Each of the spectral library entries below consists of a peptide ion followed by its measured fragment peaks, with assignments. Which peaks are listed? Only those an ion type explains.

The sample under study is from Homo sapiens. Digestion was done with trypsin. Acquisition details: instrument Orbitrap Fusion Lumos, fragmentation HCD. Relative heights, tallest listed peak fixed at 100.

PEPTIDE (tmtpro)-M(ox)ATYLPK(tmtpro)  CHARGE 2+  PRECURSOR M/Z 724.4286
451.319 9 y1
548.372 93 y2
661.456 14 y3
692.428 100 parent-CH4SO(2+)
787.397 14 b4
824.520 9 y4
836.483 37 b5-CH4SO
900.481 24 b5
Confidence: 0.90